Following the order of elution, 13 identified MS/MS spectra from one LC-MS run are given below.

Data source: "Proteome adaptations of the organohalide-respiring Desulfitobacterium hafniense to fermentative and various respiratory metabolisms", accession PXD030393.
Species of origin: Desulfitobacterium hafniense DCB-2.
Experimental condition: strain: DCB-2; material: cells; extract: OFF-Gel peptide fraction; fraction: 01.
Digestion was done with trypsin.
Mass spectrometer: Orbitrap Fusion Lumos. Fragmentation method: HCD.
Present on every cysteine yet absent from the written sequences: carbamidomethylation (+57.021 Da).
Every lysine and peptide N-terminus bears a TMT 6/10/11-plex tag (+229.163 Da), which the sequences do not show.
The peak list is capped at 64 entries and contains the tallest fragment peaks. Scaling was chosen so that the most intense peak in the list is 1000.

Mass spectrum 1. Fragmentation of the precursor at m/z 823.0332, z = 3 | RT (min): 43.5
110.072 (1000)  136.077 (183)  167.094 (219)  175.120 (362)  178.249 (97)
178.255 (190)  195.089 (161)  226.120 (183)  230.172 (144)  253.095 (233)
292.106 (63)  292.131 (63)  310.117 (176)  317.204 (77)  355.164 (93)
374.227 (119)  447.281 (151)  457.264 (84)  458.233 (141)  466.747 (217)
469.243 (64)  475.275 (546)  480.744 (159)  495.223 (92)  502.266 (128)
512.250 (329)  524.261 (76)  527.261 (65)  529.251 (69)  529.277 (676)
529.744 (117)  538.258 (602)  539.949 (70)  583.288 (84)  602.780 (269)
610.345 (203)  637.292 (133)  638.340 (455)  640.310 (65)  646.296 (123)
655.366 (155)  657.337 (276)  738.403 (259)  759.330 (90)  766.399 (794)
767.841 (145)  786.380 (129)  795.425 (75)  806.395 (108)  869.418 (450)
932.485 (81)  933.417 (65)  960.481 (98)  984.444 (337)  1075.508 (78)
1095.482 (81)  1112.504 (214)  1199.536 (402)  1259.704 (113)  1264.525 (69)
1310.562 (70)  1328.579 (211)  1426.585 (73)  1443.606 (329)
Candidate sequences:
* SGTYQGHDESQDM(ox)EQPQER	99%
Formula: C96[13C]4H152N29[15N]O41S
Order taken from the database: G6-H7, Q11-D12, P16-E18
Assignments: 110.072 (imm H) | 766.399 (b5) | 529.277 (y4) | 538.258 (b8^2) | 475.275 (b3) | 638.340 (b4) | 869.418 (y7-CH4SO) | 1199.536 (y10-CH4SO) | 175.120 (y1) | 984.444 (y8-CH4SO) | 512.250 (y4-NH3) | 1443.606 (y12-CH4SO) | 657.337 (y5) | 602.780 (b9^2) | 738.403 (a5) | 253.095 (internal HD) | 167.094 (internal GH-CO) | 1112.504 (y9-CH4SO) | 1328.579 (y11-CH4SO) | 610.345 (a4) | 136.077 (imm Y) | 226.120 (internal QP) | 310.117 (internal GHD) | 195.089 (internal GH) | 480.744 (b7^2) | 447.281 (a3) | 767.841 (b12^2) | 230.172 (tag ion) | 637.292 (b10-H2O^2) | 786.380 (y6) | 646.296 (b10^2) | 374.227 (b2) | 529.744 (b8-NH3^2) | 806.395 (b6-NH3) | 960.481 (b7) | 355.164 (internal EQP) | 759.330 (b12-NH3^2) | 457.264 (b3-H2O) | 932.485 (a7) | 1075.508 (b8) | 317.204 (b1) | 529.251 (b8-H2O^2) | 640.310 (y5-NH3) | 933.417 (y7) | 292.131 (internal YQ)

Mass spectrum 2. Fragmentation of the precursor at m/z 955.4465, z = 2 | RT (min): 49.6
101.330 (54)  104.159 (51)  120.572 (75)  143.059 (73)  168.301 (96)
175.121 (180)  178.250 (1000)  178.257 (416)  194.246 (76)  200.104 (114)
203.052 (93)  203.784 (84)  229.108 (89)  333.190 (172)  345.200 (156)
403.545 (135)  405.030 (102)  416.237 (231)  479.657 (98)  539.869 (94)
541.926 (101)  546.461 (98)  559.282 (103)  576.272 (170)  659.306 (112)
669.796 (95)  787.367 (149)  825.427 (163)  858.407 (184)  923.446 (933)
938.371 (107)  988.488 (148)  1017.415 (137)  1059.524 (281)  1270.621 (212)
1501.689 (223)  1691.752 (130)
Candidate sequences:
* DACM(ox)QANGGVAQEASR	90%
Formula: C71[13C]4H125N24[15N]O29S2
Order taken from the database: M4-Q5, N7-E13, A14-S15
Assignments: 923.446 (precursor-CH4SO^2) | 1059.524 (y11) | 416.237 (b2) | 1501.689 (y15-CH4SO) | 1270.621 (y13-CH4SO) | 858.407 (b6-CH4SO) | 175.121 (y1) | 333.190 (y3) | 576.272 (b3) | 345.200 (b1) | 787.367 (b5-CH4SO) | 988.488 (y10) | 659.306 (y13-NH3^2)

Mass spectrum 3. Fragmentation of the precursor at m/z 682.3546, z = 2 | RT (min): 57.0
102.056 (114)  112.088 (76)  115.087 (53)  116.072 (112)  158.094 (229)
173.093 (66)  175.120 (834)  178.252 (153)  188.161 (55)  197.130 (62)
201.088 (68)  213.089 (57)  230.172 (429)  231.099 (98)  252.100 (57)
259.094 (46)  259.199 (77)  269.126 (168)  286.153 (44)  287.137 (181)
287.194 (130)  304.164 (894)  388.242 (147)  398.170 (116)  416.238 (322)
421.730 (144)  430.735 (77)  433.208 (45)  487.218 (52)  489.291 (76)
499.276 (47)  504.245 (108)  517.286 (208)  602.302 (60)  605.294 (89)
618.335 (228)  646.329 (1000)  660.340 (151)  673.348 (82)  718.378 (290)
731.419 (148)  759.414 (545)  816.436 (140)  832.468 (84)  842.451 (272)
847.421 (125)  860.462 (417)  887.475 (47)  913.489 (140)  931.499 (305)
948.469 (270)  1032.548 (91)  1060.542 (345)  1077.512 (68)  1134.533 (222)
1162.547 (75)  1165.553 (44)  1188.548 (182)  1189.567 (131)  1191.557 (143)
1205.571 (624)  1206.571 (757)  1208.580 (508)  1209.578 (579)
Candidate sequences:
* GETELTAEER	99%
Formula: C53[13C]4H95N14[15N]O23
Order taken from the database: none
Assignments: 646.329 (b4) | 304.164 (y2) | 175.120 (y1) | 759.414 (b5) | 230.172 (tag ion) | 860.462 (b6) | 1060.542 (b8) | 416.238 (b2) | 931.499 (b7) | 718.378 (y6) | 842.451 (b6-H2O) | 948.469 (y8) | 158.094 (y1-NH3) | 618.335 (a4) | 517.286 (b3) | 287.137 (y2-NH3) | 731.419 (a5) | 388.242 (a2) | 913.489 (b7-H2O) | 287.194 (b1) | 847.421 (y7) | 102.056 (imm E) | 504.245 (y4) | 231.099 (internal ET) | 1032.548 (a8) | 605.294 (y5) | 832.468 (a6) | 673.348 (precursor-H2O^2) | 259.199 (a1) | 489.291 (a3) | 112.088 (imm R-NH3) | 201.088 (internal AE) | 1077.512 (y9) | 173.093 (internal TA) | 213.089 (internal ET-H2O) | 487.218 (y4-NH3) | 499.276 (b3-H2O) | 259.094 (internal EE) | 433.208 (y3) | 286.153 (y2-H2O)

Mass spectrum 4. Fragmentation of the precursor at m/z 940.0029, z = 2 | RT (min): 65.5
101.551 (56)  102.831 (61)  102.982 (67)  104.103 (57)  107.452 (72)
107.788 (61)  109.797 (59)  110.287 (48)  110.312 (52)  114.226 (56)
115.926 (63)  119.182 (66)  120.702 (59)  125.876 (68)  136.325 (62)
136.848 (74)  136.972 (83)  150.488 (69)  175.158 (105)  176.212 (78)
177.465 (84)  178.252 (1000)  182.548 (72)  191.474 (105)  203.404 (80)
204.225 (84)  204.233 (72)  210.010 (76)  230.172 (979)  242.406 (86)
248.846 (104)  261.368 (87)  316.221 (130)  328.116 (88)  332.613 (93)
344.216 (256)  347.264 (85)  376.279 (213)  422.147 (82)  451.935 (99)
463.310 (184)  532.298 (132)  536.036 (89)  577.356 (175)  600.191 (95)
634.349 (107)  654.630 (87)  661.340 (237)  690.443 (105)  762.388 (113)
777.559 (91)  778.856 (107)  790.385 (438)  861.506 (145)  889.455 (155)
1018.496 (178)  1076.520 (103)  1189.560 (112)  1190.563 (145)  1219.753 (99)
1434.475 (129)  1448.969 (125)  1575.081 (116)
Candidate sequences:
* NTSEEVEGNLNSK	99%
Formula: C72[13C]8H133N19[15N]2O30
Order taken from the database: T2-S3, G8-N9
Assignments: 230.172 (tag ion) | 790.385 (b5) | 344.216 (b1) | 661.340 (b4) | 376.279 (y1) | 463.310 (y2) | 1018.496 (b7) | 577.356 (y3) | 889.455 (b6) | 1190.563 (b9 M+1) | 861.506 (y6) | 532.298 (b3) | 316.221 (a1) | 762.388 (a5) | 1189.560 (b9) | 690.443 (y4)

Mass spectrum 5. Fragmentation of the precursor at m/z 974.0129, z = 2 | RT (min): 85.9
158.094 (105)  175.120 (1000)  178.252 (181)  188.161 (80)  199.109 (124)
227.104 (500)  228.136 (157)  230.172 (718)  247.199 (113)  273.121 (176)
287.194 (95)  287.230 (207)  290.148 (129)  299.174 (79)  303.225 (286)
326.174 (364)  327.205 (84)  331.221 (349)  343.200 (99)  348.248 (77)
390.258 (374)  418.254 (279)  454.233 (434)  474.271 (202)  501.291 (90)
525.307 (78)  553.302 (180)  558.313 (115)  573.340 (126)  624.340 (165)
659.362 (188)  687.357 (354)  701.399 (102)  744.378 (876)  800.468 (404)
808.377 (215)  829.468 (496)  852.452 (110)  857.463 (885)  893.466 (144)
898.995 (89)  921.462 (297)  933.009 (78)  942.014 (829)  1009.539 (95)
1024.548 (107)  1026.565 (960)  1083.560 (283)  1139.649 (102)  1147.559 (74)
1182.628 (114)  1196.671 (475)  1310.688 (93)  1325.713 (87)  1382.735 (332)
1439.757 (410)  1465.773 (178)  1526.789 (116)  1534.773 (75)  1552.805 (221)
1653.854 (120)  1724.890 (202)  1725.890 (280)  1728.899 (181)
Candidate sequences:
* TSM(ox)GEGIPEVQVAIDR	99%
Formula: C79[13C]4H140N21[15N]O29S
Order taken from the database: P8-E9, A13-I14
Assignments: 175.120 (y1) | 1026.565 (y9) | 857.463 (b7-CH4SO) | 744.378 (b6-CH4SO) | 942.014 (precursor-CH4SO^2) | 230.172 (tag ion) | 1196.671 (y11) | 454.233 (internal PEVQ) | 800.468 (y7) | 390.258 (a2) | 326.174 (internal PEV) | 687.357 (b5-CH4SO) | 331.221 (b1) | 1382.735 (y13) | 921.462 (b7) | 303.225 (a1) | 1083.560 (b9-CH4SO) | 418.254 (b2) | 1552.805 (y15-CH4SO) | 808.377 (b6) | 474.271 (y4) | 553.302 (internal PEVQV) | 1465.773 (y14-CH4SO) | 273.121 (y2-NH3) | 624.340 (internal PEVQVA) | 893.466 (a7) | 290.148 (y2) | 573.340 (y5) | 1526.789 (b13-H2O) | 558.313 (b4-CH4SO) | 1182.628 (b10-CH4SO) | 158.094 (y1-NH3) | 1139.649 (y10) | 701.399 (y6) | 1009.539 (y9-NH3) | 1310.688 (b11-CH4SO) | 501.291 (b3-CH4SO) | 1325.713 (y12) | 327.205 (internal VQV) | 299.174 (internal QVA) | 1147.559 (b9)

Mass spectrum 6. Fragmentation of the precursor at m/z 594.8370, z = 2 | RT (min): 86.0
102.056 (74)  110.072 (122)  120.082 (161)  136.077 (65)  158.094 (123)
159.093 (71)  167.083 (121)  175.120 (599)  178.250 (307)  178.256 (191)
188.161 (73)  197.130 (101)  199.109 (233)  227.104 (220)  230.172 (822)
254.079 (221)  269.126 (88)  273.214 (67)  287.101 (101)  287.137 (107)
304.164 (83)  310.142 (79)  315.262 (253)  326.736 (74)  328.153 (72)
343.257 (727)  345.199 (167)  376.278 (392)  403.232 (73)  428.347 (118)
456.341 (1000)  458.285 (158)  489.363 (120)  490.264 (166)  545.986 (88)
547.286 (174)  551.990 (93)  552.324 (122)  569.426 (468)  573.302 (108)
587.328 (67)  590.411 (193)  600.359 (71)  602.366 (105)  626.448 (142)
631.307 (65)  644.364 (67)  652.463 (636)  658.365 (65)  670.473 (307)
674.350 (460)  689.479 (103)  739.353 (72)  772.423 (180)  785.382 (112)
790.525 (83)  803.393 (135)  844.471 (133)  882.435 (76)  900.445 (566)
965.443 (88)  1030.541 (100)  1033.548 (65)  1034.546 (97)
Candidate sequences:
* DLWQIER	90%
Formula: C51[13C]4H86N13[15N]O15
Order taken from the database: none
Assignments: 230.172 (tag ion) | 175.120 (y1) | 772.423 (b4) | 345.199 (b1) | 458.285 (b2) | 844.471 (y6) | 158.094 (y1-NH3) | 287.137 (y2-NH3) | 304.164 (y2) | 102.056 (imm E) | 159.093 (imm W) | 644.364 (b3)

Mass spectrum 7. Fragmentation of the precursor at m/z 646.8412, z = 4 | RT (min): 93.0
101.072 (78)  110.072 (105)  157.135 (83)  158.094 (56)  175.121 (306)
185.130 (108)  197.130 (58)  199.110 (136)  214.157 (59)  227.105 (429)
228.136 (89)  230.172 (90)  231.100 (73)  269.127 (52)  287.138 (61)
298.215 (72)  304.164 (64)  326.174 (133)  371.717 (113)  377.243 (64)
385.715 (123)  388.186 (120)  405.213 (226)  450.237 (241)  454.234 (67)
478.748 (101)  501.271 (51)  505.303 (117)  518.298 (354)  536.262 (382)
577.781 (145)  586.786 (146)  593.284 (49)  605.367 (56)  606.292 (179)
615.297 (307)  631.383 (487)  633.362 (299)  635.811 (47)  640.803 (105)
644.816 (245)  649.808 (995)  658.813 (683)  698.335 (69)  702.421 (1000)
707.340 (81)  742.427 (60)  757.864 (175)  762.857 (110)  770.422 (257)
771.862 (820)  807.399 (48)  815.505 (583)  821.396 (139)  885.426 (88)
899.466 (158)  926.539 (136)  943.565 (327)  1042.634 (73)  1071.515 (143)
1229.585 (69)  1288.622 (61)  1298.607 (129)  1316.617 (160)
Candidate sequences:
* FQQHEGDTGSPEVQIALLTER	99%
Formula: C109[13C]4H179N30[15N]O38
Order taken from the database: none
Assignments: 702.421 (y6) | 649.808 (b10-H2O^2) | 771.862 (b12^2) | 658.813 (b10^2) | 815.505 (y7) | 631.383 (y5) | 227.105 (internal PE) | 536.262 (b7^2) | 518.298 (y4) | 943.565 (y8) | 615.297 (b9^2) | 175.121 (y1) | 633.362 (b3) | 770.422 (b4) | 450.237 (b5^2) | 405.213 (y3) | 606.292 (b9-H2O^2) | 1316.617 (b10) | 899.466 (b5) | 586.786 (b8^2) | 577.781 (b8-H2O^2) | 1071.515 (b7) | 821.396 (b13^2) | 199.110 (internal PE-CO) | 926.539 (y8-NH3) | 326.174 (internal PEV) | 1298.607 (b10-H2O) | 385.715 (b4^2) | 388.186 (y3-NH3) | 505.303 (b2) | 762.857 (b12-H2O^2) | 185.130 (internal IA) | 110.072 (imm H) | 478.748 (b6^2) | 230.172 (tag ion) | 228.136 (internal VQ) | 885.426 (b14^2) | 157.135 (internal IA-CO) | 707.340 (b11^2) | 101.072 (imm Q) | 1042.634 (y9) | 231.100 (internal TE) | 298.215 (internal IAL) | 1229.585 (b9) | 698.335 (b11-H2O^2) | 454.234 (internal PEVQ) | 304.164 (y2) | 377.243 (b1) | 1288.622 (a10) | 287.138 (y2-NH3) | 742.427 (a4) | 158.094 (y1-NH3) | 605.367 (a3) | 501.271 (y4-NH3)

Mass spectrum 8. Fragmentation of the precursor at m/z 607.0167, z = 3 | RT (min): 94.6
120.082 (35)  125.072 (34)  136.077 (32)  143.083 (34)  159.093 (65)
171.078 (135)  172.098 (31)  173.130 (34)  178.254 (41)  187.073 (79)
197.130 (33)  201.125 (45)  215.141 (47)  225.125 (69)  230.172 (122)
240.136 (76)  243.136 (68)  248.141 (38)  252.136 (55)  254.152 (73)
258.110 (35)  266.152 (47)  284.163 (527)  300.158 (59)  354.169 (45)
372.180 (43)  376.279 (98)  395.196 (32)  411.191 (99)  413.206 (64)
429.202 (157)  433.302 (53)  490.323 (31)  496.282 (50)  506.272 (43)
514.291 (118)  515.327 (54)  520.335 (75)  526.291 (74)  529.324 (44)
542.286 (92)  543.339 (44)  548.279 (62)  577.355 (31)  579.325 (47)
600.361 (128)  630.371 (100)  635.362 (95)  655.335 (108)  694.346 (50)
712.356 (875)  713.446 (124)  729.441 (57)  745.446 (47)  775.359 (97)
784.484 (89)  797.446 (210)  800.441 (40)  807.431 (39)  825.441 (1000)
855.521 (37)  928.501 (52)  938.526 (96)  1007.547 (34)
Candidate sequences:
* EGIALAAESLDSGK	90%
Formula: C73[13C]8H137N17[15N]2O27
Order taken from the database: E1-I3, E8-L10
Assignments: 600.361 (b4) | 713.446 (b5) | 230.172 (tag ion) | 376.279 (y1) | 635.362 (y4) | 784.484 (b6) | 520.335 (y3) | 433.302 (y2) | 529.324 (b3) | 855.521 (b7)

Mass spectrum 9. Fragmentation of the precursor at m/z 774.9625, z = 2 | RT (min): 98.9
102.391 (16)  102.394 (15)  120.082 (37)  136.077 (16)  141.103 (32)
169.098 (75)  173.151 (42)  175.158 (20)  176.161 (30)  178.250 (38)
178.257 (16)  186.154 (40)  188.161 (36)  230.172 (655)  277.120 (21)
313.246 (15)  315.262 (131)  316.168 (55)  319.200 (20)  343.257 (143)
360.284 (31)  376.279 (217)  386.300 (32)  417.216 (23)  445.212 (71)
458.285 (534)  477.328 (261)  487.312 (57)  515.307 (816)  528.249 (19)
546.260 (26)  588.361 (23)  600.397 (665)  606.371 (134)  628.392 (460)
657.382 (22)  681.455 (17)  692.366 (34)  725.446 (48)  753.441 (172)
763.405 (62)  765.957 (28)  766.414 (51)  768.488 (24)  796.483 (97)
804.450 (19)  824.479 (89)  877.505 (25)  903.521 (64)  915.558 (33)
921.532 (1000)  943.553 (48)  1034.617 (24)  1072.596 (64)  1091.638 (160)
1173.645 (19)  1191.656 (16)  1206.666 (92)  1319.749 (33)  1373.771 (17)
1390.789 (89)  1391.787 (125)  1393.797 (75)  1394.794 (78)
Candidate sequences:
* LDGIPAFETK	99%
Formula: C66[13C]8H119N13[15N]2O20
Order taken from the database: none
Assignments: 921.532 (y6) | 515.307 (b3) | 600.397 (a4) | 230.172 (tag ion) | 458.285 (b2) | 628.392 (b4) | 477.328 (y2) | 376.279 (y1) | 753.441 (y4) | 1091.638 (y8) | 343.257 (b1) | 606.371 (y3) | 315.262 (a1) | 796.483 (b6) | 1206.666 (y9) | 824.479 (y5) | 169.098 (internal PA) | 445.212 (internal PAFE) | 1072.596 (b8) | 903.521 (y6-H2O) | 487.312 (a3) | 316.168 (internal PAF) | 943.553 (b7) | 725.446 (b5) | 120.082 (imm F) | 915.558 (a7) | 141.103 (internal PA-CO) | 765.957 (precursor-H2O^2) | 546.260 (internal PAFET) | 768.488 (a6) | 1034.617 (y7) | 588.361 (y3-H2O) | 277.120 (internal FE) | 1173.645 (b9)

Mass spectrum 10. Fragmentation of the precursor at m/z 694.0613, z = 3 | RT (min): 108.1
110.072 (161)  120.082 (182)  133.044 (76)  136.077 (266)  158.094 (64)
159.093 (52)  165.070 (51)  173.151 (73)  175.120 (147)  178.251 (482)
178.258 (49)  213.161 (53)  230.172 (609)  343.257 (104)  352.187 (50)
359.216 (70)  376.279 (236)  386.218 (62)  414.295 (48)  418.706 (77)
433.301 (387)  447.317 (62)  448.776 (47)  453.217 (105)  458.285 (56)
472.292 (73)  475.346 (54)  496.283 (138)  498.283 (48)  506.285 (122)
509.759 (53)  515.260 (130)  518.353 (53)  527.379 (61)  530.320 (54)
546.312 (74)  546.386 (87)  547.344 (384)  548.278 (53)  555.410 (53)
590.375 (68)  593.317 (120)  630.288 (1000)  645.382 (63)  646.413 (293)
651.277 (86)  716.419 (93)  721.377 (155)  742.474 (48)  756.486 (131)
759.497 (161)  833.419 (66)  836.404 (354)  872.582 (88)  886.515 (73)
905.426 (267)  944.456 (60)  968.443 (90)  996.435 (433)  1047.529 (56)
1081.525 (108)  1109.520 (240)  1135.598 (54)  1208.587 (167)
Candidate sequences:
* EFSQDCLVILVNGK	99%
Formula: C87[13C]8H156N20[15N]2O27S
Order taken from the database: none
Assignments: 230.172 (tag ion) | 996.435 (b6) | 433.301 (y2) | 547.344 (y3) | 836.404 (b5) | 646.413 (y4) | 1109.520 (b7) | 376.279 (y1) | 120.082 (imm F) | 1208.587 (b8) | 759.497 (y5) | 721.377 (b4) | 506.285 (b2) | 593.317 (b3) | 1081.525 (a7) | 968.443 (a6) | 872.582 (y6) | 133.044 (imm C(cam)) | 359.216 (b1) | 530.320 (y3-NH3) | 742.474 (y5-NH3)

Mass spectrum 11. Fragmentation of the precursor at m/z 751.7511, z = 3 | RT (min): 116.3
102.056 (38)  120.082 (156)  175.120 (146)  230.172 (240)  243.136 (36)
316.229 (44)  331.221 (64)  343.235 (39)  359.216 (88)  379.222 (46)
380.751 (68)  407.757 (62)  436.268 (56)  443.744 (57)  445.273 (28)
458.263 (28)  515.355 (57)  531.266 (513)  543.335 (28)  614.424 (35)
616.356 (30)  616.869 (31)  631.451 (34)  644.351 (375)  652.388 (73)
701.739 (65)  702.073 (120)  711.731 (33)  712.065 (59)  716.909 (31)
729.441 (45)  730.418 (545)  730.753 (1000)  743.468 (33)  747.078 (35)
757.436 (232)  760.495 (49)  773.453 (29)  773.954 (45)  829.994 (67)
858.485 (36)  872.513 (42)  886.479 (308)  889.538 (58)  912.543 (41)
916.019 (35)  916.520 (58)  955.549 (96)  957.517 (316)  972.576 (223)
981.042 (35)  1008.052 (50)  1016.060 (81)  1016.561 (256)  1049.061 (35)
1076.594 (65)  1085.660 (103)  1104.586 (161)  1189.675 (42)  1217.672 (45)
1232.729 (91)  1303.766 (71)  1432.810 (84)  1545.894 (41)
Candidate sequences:
* EGDIIEAFIM(ox)EEVKR	99%
Formula: C94[13C]8H167N21[15N]2O31S
Order taken from the database: G2-D3, V13-K14
Assignments: 730.753 (precursor-CH4SO^3 M+1) | 730.418 (precursor-CH4SO^3) | 531.266 (b3) | 644.351 (b4) | 957.517 (b7) | 886.479 (b6) | 230.172 (tag ion) | 757.436 (b5) | 972.576 (y6-CH4SO) | 1104.586 (b8) | 120.082 (imm F) | 175.120 (y1) | 1085.660 (y7-CH4SO) | 1232.729 (y8-CH4SO) | 359.216 (b1) | 1432.810 (y10-CH4SO) | 1303.766 (y9-CH4SO) | 380.751 (y4^2) | 1076.594 (a8) | 331.221 (a1) | 889.538 (y5) | 515.355 (y2-NH3) | 436.268 (y5-H2O^2) | 760.495 (y4) | 1217.672 (b9) | 729.441 (a5) | 316.229 (y3^2) | 872.513 (y5-NH3) | 1189.675 (a9) | 1545.894 (y11-CH4SO) | 102.056 (imm E) | 858.485 (a6) | 243.136 (internal IE) | 614.424 (y3-NH3) | 631.451 (y3) | 743.468 (y4-NH3) | 616.356 (a4) | 445.273 (y5^2)

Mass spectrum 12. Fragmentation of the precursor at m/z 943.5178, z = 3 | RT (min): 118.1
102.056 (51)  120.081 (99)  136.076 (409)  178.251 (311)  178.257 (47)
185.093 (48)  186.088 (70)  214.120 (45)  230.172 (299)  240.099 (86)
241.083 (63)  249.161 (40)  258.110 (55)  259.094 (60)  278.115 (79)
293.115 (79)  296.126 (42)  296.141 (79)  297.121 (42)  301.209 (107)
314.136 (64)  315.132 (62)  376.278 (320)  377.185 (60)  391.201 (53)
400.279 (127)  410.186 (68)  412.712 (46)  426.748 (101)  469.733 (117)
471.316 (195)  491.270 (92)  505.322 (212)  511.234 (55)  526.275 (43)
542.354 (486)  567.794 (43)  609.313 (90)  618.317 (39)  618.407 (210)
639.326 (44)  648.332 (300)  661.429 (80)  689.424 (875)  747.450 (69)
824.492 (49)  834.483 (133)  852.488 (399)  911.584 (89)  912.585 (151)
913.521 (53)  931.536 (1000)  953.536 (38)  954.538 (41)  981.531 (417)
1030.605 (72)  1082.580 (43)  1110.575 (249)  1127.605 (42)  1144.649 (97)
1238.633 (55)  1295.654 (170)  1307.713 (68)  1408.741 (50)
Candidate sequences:
* AVAAFYEEQGLLYNVPSELEK	99%
Formula: C125[13C]8H204N26[15N]2O39
Order taken from the database: none
Assignments: 931.536 (y6) | 689.424 (b5) | 542.354 (b4) | 981.531 (b7) | 136.076 (imm Y) | 852.488 (b6) | 376.278 (y1) | 230.172 (tag ion) | 1110.575 (b8) | 505.322 (y2) | 618.407 (y3) | 471.316 (b3) | 1295.654 (b10) | 834.483 (y5) | 400.279 (b2) | 301.209 (b1) | 120.081 (imm F) | 1144.649 (y8) | 240.099 (internal EQ-H2O) | 661.429 (a5) | 278.115 (internal YN) | 293.115 (internal YE) | 1030.605 (y7) | 186.088 (internal QG) | 747.450 (y4) | 1307.713 (y9) | 314.136 (internal PSE) | 241.083 (internal EE-H2O) | 315.132 (internal EQG) | 259.094 (internal EE) | 377.185 (internal YNV) | 1238.633 (b9) | 258.110 (internal EQ) | 391.201 (internal LYN) | 913.521 (y6-H2O) | 102.056 (imm E) | 1408.741 (b11) | 824.492 (a6) | 185.093 (internal PS) | 214.120 (internal NV) | 1082.580 (a8) | 297.121 (internal EQG-H2O) | 296.126 (internal PSE-H2O) | 954.538 (a7 M+1) | 953.536 (a7)

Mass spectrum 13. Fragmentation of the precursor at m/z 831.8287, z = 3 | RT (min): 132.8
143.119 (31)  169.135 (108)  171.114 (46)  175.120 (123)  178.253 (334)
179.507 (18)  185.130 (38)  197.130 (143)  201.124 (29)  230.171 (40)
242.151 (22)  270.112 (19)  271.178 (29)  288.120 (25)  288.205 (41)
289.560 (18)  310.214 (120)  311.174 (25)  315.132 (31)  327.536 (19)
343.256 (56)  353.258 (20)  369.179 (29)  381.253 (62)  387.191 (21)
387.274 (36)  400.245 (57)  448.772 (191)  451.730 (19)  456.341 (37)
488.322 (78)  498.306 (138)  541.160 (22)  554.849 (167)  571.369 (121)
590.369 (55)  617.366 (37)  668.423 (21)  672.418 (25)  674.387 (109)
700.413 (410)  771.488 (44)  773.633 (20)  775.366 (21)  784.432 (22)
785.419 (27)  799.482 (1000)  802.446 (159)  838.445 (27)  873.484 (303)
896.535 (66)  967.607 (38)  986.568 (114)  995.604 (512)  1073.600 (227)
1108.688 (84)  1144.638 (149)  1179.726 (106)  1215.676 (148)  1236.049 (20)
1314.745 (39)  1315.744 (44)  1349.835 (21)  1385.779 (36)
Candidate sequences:
* LIDEVPVLAVAASLAQGETVIR	99%
Formula: C109[13C]4H194N27[15N]O34
Order taken from the database: none
Assignments: 799.482 (b5) | 995.604 (b7) | 700.413 (b4) | 873.484 (y8) | 1073.600 (y10) | 802.446 (y7) | 1144.638 (y11) | 1215.676 (y12) | 197.130 (internal VP) | 175.120 (y1) | 571.369 (b3) | 310.214 (internal PVL) | 986.568 (y9) | 674.387 (y6) | 169.135 (internal VP-CO) | 1179.726 (b9) | 1108.688 (b8) | 488.322 (y4) | 896.535 (b6) | 381.253 (internal PVLA) | 343.256 (b1) | 171.114 (internal AV) | 771.488 (a5) | 1315.744 (y13 M+1) | 288.205 (y2) | 230.171 (tag ion) | 1314.745 (y13) | 967.607 (a7) | 185.130 (internal LA) | 456.341 (b2) | 617.366 (y5) | 1385.779 (y14) | 387.274 (y3) | 143.119 (internal AV-CO) | 315.132 (internal QGE) | 201.124 (internal SL) | 271.178 (y2-NH3) | 785.419 (y7-NH3) | 288.120 (internal GET) | 672.418 (a4) | 784.432 (y7-H2O) | 242.151 (internal AVA) | 1349.835 (b11) | 387.191 (internal GETV) | 270.112 (internal GET-H2O)